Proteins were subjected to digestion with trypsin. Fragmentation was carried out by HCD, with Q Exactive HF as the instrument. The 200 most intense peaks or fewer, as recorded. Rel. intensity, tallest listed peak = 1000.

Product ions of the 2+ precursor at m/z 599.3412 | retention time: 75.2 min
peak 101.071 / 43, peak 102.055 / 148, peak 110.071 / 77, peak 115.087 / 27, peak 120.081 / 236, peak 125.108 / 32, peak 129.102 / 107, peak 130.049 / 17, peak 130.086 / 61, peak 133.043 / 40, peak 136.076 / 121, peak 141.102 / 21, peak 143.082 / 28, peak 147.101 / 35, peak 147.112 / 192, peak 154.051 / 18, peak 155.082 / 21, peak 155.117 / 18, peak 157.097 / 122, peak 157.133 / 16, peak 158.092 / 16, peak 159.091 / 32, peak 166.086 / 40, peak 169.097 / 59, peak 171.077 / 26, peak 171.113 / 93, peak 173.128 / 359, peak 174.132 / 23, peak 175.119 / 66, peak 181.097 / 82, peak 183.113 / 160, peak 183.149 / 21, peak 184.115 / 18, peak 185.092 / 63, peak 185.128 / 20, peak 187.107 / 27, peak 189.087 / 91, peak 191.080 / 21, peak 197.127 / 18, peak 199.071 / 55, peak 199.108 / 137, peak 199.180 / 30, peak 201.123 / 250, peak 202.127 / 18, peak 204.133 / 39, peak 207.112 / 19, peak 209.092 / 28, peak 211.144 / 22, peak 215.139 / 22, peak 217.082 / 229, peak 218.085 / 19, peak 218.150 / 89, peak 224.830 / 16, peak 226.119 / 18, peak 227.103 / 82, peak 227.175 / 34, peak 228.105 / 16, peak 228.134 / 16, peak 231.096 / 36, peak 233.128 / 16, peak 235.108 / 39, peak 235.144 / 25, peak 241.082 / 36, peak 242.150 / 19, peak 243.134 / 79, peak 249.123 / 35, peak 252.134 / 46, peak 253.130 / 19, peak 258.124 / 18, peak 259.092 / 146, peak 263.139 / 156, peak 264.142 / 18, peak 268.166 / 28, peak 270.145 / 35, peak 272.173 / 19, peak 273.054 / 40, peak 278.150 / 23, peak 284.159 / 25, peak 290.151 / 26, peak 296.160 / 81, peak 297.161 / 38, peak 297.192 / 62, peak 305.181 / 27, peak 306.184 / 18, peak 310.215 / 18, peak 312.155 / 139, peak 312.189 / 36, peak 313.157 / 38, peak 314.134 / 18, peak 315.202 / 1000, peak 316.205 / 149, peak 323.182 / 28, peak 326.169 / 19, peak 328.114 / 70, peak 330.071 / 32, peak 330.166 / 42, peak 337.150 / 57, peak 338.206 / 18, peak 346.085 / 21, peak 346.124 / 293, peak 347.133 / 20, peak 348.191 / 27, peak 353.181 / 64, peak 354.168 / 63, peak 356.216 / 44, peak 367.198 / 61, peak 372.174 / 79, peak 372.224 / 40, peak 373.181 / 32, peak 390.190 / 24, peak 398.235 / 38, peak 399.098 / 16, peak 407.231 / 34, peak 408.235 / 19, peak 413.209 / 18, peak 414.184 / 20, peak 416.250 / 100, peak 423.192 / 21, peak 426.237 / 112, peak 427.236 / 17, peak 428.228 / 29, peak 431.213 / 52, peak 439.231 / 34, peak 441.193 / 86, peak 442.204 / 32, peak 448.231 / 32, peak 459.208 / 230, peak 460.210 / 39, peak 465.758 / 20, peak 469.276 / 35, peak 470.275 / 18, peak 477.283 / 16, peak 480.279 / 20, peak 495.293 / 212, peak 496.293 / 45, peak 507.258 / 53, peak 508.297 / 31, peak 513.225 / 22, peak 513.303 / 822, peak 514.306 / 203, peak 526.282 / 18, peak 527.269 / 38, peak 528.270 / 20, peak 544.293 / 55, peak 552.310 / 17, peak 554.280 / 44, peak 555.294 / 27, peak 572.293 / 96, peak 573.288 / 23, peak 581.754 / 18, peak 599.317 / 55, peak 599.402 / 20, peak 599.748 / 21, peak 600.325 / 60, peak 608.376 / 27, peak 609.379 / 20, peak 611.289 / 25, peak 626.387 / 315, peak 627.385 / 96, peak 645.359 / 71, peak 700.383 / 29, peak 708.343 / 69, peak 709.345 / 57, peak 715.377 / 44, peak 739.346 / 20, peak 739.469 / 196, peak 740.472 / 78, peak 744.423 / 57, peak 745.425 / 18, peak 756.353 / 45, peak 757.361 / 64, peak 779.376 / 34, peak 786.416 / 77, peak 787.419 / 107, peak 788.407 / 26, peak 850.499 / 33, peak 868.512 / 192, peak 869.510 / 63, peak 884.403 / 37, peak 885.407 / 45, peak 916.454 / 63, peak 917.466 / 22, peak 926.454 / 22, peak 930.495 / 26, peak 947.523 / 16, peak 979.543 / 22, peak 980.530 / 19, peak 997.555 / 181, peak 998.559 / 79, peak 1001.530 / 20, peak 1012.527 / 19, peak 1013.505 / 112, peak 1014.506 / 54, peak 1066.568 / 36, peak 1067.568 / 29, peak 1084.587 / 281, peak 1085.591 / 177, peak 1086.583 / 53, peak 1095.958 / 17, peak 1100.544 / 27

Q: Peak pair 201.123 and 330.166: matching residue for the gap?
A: A residue mass of 129.043, that of glutamate (E), matches the observed gap of 129.043.

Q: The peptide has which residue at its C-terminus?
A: That is lysine (K).

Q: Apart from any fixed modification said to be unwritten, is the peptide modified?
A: No, none to report.

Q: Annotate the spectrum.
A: 315.202 -> y3, 513.303 -> y5, 173.128 -> a2, 626.387 -> y6, 346.124 -> internal SEE, 1084.587 -> y10, 201.123 -> b2, 459.208 -> b4, 217.082 -> internal SE, 495.293 -> y5-H2O, 514.306 -> y5 iso1, 739.469 -> y7, 147.112 -> y1, 868.512 -> y8, 997.555 -> y9, 1085.591 -> y10 iso1, 183.113 -> b2-H2O, 316.205 -> y3 iso1, 102.055 -> imm(E), 259.092 -> internal EE, 312.155 -> b3-H2O, 199.108 -> internal PT, 129.102 -> y1-H2O, 416.250 -> y4, 572.293 -> b5, 627.385 -> y6 iso1, 171.113 -> internal PT-CO, 189.087 -> internal SE-CO, 218.150 -> y2, 441.193 -> b4-H2O, 181.097 -> internal PT-H2O, 296.160 -> internal PTP, 998.559 -> y9 iso1, 243.134 -> internal EL, 372.174 -> internal EEL, 740.472 -> y7 iso1, 328.114 -> internal SEE-H2O, 869.510 -> y8 iso1, 354.168 -> internal EEL-H2O, 297.192 -> y3-H2O, 130.086 -> y1-NH3, 367.198 -> internal PTPA, 169.097 -> internal PA, 199.071 -> internal SE-H2O, 544.293 -> a5, 431.213 -> a4, 252.134 -> internal TPA-H2O, 496.293 -> y5-H2O iso1, 356.216 -> internal ELL, 554.280 -> b5-H2O, 330.166 -> b3, 460.210 -> b4 iso1, 313.157 -> b3-H2O iso1, 297.161 -> internal PTP iso1, 398.235 -> y4-H2O, 1066.568 -> y10-H2O, 241.082 -> internal EE-H2O, 231.096 -> internal EE-CO, 312.189 -> internal LPT, 270.145 -> internal TPA, 227.175 -> internal LL, 850.499 -> y8-H2O, 373.181 -> internal EEL iso1, 199.180 -> internal LL-CO, 1067.568 -> y10-H2O iso1, 305.181 -> y6-NH3^2, 608.376 -> y6-H2O, 174.132 -> a2 iso1, 278.150 -> internal PTP-H2O, 215.139 -> internal EL-CO, 211.144 -> internal LP, 979.543 -> y9-H2O, 183.149 -> internal LP-CO, 141.102 -> internal PA-CO, 609.379 -> y6-H2O iso1, 980.530 -> b9, 218.085 -> internal SE iso1, 184.115 -> b2-H2O iso1, 338.206 -> internal ELL-H2O, 202.127 -> b2 iso1

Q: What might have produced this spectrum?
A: ISEELLPTPAK [99%]

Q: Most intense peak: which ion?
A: The ion y3 accounts for m/z 315.202: the last 3 residues (PAK), charge 1+.

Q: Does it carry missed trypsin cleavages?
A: Missed sites: 0.